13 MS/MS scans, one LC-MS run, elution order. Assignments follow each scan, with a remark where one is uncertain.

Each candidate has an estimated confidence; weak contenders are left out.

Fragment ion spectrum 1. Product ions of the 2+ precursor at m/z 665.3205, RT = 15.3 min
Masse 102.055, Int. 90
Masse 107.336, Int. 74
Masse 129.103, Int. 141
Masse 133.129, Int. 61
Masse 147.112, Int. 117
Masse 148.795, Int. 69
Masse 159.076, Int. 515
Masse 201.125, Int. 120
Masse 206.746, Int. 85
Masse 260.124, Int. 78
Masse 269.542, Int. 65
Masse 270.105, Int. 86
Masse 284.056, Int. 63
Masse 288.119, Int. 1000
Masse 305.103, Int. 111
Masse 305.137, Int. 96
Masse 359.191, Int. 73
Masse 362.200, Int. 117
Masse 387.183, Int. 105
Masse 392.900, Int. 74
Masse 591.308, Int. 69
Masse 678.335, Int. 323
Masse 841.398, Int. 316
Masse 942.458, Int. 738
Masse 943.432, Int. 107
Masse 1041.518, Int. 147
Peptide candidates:
* TGEVTYSTQTNK at M+1, almost certain, 99%
Modified residues: none; Elemental formula: C55H89N15O23
Marked peaks: b3 at 288.119; y8 at 942.458; b2 at 159.076; y6 at 678.335; y7 at 841.398; y9 at 1041.518; y1-18 at 129.103; y1 at 147.112; y3 at 362.200; b4 at 387.183; imm E at 102.055; b3-18 at 270.105; a3 at 260.124; a4 at 359.191; y5 at 591.308

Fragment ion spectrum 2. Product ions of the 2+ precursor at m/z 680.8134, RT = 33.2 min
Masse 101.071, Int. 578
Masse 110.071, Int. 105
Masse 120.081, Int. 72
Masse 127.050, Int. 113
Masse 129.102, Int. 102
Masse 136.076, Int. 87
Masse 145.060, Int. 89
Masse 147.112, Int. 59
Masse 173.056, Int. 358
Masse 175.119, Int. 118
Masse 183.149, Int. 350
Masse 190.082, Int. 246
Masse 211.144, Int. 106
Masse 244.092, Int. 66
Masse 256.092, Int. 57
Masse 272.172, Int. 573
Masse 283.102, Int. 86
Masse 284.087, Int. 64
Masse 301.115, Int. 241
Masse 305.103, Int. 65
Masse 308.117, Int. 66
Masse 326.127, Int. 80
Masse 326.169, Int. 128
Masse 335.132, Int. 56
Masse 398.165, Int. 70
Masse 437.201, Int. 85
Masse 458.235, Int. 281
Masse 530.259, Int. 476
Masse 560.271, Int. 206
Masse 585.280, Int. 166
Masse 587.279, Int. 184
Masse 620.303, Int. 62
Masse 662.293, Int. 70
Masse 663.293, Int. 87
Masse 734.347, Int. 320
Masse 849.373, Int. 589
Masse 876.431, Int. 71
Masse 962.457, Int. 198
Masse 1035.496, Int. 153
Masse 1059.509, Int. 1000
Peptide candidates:
* GDQPIDFEGEPR at M+1, almost certain, 99%
Modified residues: none; Elemental formula: C58H86N16O22
Marked peaks: y9 at 1059.509; y7 at 849.373; imm Q at 101.071; y2 at 272.172; y9^2+ at 530.259; b2 at 173.056; internal-PI-28 at 183.149; y6 at 734.347; y4 at 458.235; b3 at 301.115; y8 at 962.457; y5 at 587.279; y10-18^2+ at 585.280; internal-PID at 326.169; y1 at 175.119; internal-PI at 211.144; a2 at 145.060; b3-18 at 283.102; imm F at 120.081; b4 at 398.165; internal-DQ at 244.092; b3-17 at 284.087

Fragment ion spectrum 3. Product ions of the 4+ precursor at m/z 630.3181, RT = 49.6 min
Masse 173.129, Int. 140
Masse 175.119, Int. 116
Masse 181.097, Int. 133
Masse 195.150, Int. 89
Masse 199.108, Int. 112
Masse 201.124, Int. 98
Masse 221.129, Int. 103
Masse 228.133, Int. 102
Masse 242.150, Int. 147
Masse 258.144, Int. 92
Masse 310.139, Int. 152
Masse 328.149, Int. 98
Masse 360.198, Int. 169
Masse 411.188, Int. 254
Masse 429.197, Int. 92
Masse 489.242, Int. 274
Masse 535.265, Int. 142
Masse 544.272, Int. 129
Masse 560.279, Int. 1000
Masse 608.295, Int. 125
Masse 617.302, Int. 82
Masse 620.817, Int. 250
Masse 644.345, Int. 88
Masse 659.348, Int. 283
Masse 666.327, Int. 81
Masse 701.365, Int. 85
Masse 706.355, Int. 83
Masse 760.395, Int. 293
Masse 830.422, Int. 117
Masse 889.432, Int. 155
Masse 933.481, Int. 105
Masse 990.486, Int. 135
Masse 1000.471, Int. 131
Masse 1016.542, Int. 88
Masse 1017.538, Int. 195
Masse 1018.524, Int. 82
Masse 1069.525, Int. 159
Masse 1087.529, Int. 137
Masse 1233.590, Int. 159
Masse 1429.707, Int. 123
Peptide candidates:
* VGTFFTEHSLGGPVPTETVAENAR at M+2, highly likely, 90%
Modified residues: none; Elemental formula: C111H170N30O37
Marked peaks: y5 at 560.279; y7 at 760.395; y6 at 659.348; y4 at 489.242; y3 at 360.198; y10-18 at 1069.525; b12 at 1233.590; y8 at 889.432; internal-PTE-18 at 310.139; y10-18^2+ at 535.265; internal-SL-28 at 173.129; y10 at 1087.529; y9 at 990.486; internal-PT-18 at 181.097; y10^2+ at 544.272; b12-18^2+ at 608.295; b14 at 1429.707; y1 at 175.119; internal-PT at 199.108; internal-LGG at 228.133; internal-PTE at 328.149; internal-SL at 201.124; b3 at 258.144; internal-PTET at 429.197; b14-18^2+ at 706.355; b12^2+ at 617.302

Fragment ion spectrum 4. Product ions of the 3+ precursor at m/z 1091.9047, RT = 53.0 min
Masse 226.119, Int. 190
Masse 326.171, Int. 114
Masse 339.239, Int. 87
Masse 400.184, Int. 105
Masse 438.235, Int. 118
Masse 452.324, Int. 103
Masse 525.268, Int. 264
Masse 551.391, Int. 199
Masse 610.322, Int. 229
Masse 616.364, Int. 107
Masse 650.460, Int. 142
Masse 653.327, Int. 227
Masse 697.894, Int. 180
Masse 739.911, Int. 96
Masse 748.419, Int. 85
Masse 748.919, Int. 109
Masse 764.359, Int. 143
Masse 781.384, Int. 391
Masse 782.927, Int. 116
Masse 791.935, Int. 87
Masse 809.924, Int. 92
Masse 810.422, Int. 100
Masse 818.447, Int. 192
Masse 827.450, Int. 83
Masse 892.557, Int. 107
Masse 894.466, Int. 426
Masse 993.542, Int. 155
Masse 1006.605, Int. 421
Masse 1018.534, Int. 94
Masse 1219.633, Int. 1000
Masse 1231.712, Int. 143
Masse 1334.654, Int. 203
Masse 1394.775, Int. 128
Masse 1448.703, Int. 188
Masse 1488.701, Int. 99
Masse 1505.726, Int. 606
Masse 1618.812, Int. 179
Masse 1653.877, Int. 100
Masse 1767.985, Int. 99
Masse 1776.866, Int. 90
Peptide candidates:
* KPILVVNQNPQYTSALGNDPEVIQQSGSFK at M+2, almost certain, 99%
Modified residues: none; Elemental formula: C145H231N39O47
Marked peaks: y11 at 1219.633; y14 at 1505.726; y8 at 894.466; b9 at 1006.605; y7 at 781.384; y5 at 525.268; y11^2+ at 610.322; y6 at 653.327; y12 at 1334.654; b5 at 551.391; b15-18^2+ at 818.447; internal-PQ at 226.119; y13 at 1448.703; b12^2+ at 697.894; y15 at 1618.812; y9 at 993.542; b11 at 1231.712; y7-17 at 764.359; b6 at 650.460; b12 at 1394.775; y4 at 438.235; b14-18^2+ at 782.927; internal-PEV at 326.171; b13^2+ isotope at 748.919; b11^2+ at 616.364; b8 at 892.557; internal-LGND at 400.184; b4 at 452.324; b15 at 1653.877; y14-17 at 1488.701; b13-17^2+ at 739.911; b19-17^2+ at 1018.534; y17 at 1776.866; b14^2+ at 791.935; b3 at 339.239; b13^2+ at 748.419; b15^2+ at 827.450

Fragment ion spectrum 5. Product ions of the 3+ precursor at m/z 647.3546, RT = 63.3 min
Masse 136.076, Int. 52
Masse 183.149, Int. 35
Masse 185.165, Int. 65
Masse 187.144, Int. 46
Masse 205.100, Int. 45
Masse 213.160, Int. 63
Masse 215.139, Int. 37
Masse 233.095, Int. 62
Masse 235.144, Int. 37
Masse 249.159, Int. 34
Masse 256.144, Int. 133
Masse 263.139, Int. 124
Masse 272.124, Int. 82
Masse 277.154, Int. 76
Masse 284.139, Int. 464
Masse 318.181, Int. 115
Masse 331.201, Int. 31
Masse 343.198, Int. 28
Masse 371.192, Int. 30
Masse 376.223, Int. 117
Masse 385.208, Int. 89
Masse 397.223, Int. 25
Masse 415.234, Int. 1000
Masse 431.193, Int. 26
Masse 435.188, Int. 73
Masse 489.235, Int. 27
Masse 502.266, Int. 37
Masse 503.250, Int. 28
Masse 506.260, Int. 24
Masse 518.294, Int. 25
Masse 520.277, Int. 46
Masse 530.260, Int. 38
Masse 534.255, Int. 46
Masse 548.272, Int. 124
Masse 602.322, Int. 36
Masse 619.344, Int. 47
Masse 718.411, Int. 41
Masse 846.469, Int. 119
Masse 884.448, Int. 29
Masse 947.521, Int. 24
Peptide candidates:
* TLAENAGLNPIQTVTELR, more likely than not, 80%
* anything else, less likely, 20%
Marked peaks: y7 at 846.469; a2 at 187.144; y6 at 718.411; b2 at 215.139; b9 at 884.448; y4 at 518.294

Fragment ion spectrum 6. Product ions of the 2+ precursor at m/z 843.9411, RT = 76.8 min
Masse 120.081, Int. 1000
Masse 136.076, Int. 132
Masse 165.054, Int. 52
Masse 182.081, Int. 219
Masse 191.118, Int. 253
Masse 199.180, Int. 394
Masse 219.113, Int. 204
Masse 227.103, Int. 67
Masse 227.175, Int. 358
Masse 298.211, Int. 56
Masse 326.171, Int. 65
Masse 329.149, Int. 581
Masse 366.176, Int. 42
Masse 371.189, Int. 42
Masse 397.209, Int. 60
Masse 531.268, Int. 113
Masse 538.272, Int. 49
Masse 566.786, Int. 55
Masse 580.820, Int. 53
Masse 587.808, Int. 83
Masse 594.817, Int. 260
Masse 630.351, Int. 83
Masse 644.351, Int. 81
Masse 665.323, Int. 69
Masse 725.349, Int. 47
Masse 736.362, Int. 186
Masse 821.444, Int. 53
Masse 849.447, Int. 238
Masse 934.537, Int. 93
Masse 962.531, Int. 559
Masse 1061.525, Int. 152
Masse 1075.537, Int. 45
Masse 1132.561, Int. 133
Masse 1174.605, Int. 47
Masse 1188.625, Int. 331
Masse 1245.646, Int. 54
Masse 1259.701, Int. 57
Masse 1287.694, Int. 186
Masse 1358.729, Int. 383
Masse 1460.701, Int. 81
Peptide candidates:
* ILAGELDHLPEVAFY, almost certain, 99%
Modified residues: none; Elemental formula: C80H119N17O23; Error: +0.7 ppm
Marked peaks: imm F at 120.081; y2 at 329.149; b9 at 962.531; a2 at 199.180; b13 at 1358.729; b2 at 227.175; b11 at 1188.625; b11^2+ at 594.817; internal-AF-28 at 191.118; b8 at 849.447; y1 at 182.081; internal-AF at 219.113; b12 at 1287.694; imm Y at 136.076; a9 at 934.537; y13 at 1460.701; b12^2+ at 644.351; internal-PE at 227.103; internal-PEV at 326.171; internal-PEVA at 397.209; a12 at 1259.701; b3 at 298.211; y6 at 725.349; internal-LDH at 366.176

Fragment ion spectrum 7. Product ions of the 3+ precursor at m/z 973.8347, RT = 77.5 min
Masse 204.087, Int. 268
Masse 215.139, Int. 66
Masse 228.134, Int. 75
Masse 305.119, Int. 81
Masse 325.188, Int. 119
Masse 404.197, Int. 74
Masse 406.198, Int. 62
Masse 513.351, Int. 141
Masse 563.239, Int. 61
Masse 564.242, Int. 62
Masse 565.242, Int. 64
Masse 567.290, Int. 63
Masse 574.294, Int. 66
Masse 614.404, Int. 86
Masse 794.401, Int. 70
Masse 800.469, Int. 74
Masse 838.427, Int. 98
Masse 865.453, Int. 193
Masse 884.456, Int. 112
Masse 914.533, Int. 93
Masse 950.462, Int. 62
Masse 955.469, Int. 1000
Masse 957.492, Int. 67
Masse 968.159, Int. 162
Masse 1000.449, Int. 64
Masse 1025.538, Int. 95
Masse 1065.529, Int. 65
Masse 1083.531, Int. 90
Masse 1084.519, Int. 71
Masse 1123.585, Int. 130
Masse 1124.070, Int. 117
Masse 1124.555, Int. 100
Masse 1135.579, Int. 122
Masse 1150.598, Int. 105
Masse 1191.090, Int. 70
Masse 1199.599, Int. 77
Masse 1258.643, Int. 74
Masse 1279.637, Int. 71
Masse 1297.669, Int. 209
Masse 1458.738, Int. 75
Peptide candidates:
* TFQELTSVLGFATGLQIENQSENVHR at M+1, about even, 60%
* anything else, about even, 40%
Marked peaks: y21^2+ at 1150.598; y17^2+ at 950.462

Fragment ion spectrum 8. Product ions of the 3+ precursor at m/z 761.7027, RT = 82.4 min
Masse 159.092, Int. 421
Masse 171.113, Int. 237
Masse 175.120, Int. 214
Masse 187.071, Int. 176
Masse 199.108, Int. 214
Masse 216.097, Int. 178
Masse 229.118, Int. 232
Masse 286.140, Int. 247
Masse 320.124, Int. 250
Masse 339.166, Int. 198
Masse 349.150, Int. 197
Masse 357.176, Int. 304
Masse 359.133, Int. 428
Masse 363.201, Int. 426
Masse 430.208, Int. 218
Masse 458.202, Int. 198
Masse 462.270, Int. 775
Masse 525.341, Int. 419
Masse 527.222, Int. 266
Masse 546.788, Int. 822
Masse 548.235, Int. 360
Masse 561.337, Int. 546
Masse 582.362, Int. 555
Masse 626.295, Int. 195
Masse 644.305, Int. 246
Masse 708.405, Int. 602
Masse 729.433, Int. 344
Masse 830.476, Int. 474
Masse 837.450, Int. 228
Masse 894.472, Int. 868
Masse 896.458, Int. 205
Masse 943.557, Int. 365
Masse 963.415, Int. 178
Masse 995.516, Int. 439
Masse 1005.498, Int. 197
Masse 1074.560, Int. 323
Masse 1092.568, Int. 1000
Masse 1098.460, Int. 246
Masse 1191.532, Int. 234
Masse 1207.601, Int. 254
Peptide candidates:
* WGDVSVFGDLDPTGEFVVSTR, almost certain, 99%
Modified residues: none; Elemental formula: C103H151N25O34; Error: +0.3 ppm
Marked peaks: y10 at 1092.568; y8 at 894.472; y10^2+ at 546.788; y4 at 462.270; y6 at 708.405; y5 at 561.337; y9 at 995.516; b3 at 359.133; y3 at 363.201; imm W at 159.092; y10-18 at 1074.560; b5-18 at 527.222; y11 at 1207.601; internal-FGD at 320.124; internal-GDL at 286.140; b6 at 644.305; internal-PT-28 at 171.113; b11 at 1191.532; internal-DL at 229.118; y7 at 837.450; a4 at 430.208; internal-PT at 199.108; y1 at 175.120; b4 at 458.202; b6-18 at 626.295; b9 at 963.415; internal-GE at 187.071

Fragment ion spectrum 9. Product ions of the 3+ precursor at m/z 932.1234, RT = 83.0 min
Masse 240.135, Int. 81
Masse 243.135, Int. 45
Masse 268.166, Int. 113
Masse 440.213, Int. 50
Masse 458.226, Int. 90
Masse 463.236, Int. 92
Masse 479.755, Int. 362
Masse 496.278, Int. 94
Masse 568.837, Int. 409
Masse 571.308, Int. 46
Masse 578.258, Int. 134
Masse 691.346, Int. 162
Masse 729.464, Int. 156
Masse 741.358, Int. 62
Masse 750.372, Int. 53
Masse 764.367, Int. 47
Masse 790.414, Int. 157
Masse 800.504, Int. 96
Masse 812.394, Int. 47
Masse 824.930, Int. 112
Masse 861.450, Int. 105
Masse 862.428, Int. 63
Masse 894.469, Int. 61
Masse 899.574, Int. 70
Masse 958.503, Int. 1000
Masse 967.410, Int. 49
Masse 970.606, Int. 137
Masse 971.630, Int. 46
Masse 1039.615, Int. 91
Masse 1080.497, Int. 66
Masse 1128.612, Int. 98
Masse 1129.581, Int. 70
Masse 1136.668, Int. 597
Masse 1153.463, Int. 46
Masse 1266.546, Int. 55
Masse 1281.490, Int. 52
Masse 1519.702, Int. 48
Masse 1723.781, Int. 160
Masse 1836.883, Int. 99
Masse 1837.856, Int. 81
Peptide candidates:
* HN[+0.9840]YC[+57.0215]TFNDDIQGTASVAVAGLLASLR, less likely, 30%
* HNYC[+57.0215]TFN[+0.9840]DDIQGTASVAVAGLLASLR, less likely, 20%
* anything else, about even, 50%
Marked peaks under the best match: y7 at 729.464; y10 at 970.606; y8 at 800.504; y9 at 899.574; b10 at 1281.490

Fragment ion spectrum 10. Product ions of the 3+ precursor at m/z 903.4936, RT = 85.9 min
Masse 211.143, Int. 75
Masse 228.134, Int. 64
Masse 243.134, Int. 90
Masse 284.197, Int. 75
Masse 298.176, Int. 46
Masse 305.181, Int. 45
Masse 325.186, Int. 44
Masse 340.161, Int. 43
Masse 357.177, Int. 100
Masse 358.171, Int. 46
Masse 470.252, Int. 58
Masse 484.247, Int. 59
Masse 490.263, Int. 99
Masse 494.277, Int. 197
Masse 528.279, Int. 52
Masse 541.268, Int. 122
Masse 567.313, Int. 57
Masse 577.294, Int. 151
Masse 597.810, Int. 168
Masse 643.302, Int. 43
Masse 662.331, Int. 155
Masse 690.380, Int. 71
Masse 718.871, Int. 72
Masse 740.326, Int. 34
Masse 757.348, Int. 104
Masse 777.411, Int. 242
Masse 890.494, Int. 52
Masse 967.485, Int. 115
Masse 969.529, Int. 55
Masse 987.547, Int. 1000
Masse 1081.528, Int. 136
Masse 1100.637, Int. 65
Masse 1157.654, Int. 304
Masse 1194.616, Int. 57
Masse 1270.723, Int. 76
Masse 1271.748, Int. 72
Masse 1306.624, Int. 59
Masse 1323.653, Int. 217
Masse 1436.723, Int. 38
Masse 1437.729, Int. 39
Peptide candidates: none found

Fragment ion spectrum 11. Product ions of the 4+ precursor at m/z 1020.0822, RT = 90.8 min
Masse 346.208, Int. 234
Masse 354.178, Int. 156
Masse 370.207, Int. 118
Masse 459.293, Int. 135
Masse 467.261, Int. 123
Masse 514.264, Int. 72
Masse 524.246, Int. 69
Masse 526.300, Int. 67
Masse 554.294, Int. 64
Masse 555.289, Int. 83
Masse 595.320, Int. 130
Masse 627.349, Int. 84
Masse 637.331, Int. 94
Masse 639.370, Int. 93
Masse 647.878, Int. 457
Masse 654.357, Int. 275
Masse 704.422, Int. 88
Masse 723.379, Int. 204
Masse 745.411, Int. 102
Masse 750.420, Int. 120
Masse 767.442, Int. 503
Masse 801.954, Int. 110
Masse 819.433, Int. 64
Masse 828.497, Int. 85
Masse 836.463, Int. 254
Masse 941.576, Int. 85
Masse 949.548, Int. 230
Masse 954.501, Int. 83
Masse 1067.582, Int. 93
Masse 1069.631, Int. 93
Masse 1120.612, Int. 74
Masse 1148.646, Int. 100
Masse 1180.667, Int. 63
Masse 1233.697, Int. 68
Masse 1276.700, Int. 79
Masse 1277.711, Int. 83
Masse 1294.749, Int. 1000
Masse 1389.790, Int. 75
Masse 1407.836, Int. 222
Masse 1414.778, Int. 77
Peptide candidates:
* IQQGQVLPQQLQQLLAQQIQSGQILPQQLQQLLAQK at M+1, highly likely, 85%
* anything else, less likely, 15%
Modified residues: none; Elemental formula: C180H307N53O54
Marked peaks: y11 at 1294.749; b7 at 767.442; y11^2+ at 647.878; b6 at 654.357; y3 at 346.208; y12 at 1407.836; internal-PQQLQQ at 723.379; internal-PQQ at 354.178; y4 at 459.293; internal-PQQLQ at 595.320; internal-LPQQ at 467.261; b7-17 at 750.420; b3 at 370.207; b6-17 at 637.331; y9 at 1069.631; y11-17^2+ at 639.370; y12^2+ at 704.422; y8 at 941.576; y7 at 828.497; y11-17 at 1277.711; b5 at 555.289; b10 at 1120.612; b11 at 1233.697; y10-17 at 1180.667

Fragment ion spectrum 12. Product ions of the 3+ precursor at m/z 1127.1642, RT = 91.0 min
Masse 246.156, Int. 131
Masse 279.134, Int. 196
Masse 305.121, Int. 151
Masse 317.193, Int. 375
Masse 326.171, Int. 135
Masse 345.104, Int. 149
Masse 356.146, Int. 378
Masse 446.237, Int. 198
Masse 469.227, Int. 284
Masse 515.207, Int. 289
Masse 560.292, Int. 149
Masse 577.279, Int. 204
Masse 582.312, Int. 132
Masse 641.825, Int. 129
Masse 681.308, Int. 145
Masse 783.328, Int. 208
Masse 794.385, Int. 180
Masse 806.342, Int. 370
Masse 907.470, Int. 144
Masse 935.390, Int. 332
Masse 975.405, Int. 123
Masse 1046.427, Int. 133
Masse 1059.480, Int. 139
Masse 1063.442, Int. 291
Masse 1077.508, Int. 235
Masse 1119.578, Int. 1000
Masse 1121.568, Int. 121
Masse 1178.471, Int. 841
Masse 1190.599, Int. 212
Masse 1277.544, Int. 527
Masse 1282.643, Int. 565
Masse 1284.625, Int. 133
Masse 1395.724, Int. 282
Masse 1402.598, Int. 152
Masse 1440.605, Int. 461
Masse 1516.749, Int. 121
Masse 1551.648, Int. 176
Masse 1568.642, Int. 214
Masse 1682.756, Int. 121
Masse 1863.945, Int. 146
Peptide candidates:
* AVNDDPTDFTGWTYLLQYVDQENDMEAAR at M+2, more likely than not, 70%
* AVNDDPTDFTGWTYLLQ[+0.9840]YVDQENDMEAAR at M+1, less likely, 20%
Marked peaks under the best match: y10 at 1178.471; y11 at 1277.544; y12 at 1440.605; y3 at 317.193; y7 at 806.342; y8 at 935.390; y9 at 1063.442; b5 at 515.207; y13 at 1568.642; y5 at 577.279; y4 at 446.237; y13-17 at 1551.648; b13-18 at 1402.598; internal-NDD at 345.104; y9-17 at 1046.427; y2 at 246.156; b9 at 975.405

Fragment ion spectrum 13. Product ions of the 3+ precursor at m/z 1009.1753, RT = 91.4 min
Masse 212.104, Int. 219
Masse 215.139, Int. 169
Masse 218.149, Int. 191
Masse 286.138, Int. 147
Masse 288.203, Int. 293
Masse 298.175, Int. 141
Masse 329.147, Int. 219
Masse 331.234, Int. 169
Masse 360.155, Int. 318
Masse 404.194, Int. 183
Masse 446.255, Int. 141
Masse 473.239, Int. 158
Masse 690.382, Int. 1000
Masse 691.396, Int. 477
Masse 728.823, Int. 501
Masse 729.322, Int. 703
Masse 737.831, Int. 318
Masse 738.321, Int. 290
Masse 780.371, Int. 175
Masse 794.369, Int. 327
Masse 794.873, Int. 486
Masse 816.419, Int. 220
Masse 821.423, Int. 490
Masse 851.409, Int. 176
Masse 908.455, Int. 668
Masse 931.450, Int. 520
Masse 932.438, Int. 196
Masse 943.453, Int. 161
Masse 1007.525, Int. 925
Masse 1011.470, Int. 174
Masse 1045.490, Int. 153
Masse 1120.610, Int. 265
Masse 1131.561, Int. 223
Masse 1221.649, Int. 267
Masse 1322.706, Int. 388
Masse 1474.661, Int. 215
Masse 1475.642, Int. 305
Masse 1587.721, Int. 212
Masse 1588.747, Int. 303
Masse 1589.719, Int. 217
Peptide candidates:
* DGIPLHFC[+57.0215]ASMTSGLITTIVSMPFDIAK at M+3, almost certain, 99%
Modified residues: carbamidomethylation on C8; Elemental formula: C135H216N32O40S3
Marked peaks: y6 at 690.382; y9 at 1007.525; b14-18^2+ isotope at 729.322; y8 at 908.455; b14-18^2+ at 728.823; y7 at 821.423; b15^2+ isotope at 794.873; y12 at 1322.706; b15^2+ at 794.369; internal-PFD at 360.155; b14^2+ at 737.831; y11 at 1221.649; y10 at 1120.610; b14 at 1474.661; b15 at 1587.721; y2 at 218.149; b9 at 1011.470; y3 at 331.234; internal-IT at 215.139; internal-PFDI at 473.239; b3 at 286.138; y4 at 446.255

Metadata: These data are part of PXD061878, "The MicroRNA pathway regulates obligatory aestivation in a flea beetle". Sample origin: Psylliodes chrysocephalus. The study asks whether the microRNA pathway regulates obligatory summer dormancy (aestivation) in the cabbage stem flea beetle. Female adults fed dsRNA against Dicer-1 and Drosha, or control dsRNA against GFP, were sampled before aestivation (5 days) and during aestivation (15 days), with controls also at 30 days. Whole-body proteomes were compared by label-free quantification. Sample conditions: material: whole body, adult females (pool of 4). enzyme=trypsin. Spectra were recorded on Q Exactive using HCD fragmentation.